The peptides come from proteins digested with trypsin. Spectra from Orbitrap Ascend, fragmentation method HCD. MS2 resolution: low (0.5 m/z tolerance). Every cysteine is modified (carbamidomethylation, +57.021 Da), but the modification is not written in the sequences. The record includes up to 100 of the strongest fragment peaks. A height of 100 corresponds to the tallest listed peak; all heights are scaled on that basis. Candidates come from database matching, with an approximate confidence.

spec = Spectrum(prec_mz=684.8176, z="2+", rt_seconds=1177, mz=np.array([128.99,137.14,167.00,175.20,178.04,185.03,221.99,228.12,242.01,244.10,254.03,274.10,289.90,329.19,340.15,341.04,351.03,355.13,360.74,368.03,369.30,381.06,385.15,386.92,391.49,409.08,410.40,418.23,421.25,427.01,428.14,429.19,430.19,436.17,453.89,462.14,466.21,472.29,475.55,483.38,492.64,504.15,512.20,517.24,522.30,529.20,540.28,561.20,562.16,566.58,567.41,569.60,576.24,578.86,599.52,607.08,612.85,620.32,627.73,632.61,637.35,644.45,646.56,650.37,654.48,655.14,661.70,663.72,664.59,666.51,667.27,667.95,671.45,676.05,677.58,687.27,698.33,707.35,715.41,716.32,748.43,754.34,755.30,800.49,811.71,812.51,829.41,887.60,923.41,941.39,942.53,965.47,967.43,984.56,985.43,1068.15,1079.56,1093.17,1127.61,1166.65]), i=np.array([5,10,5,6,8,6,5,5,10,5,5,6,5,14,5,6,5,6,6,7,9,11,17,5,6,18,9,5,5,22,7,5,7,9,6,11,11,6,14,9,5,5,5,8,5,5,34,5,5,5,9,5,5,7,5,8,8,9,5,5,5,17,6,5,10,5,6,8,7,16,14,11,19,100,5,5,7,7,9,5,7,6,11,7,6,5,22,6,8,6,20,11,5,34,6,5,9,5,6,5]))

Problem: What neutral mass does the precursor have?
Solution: First m/z − 1.00728, then × 2: 1367.621 Da.

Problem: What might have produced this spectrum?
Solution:
  ECHLNADTVSSK(+8.01) (99%)

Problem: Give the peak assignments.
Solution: 676.05: prec-H2O^2; 540.28: b4; 829.41: y8; 942.53: y9; 409.08: b3-H2O; 644.45: y6; 329.19: y3; 137.14: y1-H2O; 715.41: y7; 620.32: y11^2; 1079.56: y10; 923.41: b8-H2O; 707.35: b6-H2O; 1127.61: b10; 941.39: b8; 716.32: y7+i; 522.30: b4-H2O; 637.35: b5-NH3

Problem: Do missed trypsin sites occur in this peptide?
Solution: The peptide contains none.

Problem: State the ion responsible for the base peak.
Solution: Assignment for m/z 676.05: prec-H2O^2, i.e. the whole peptide after loss of water.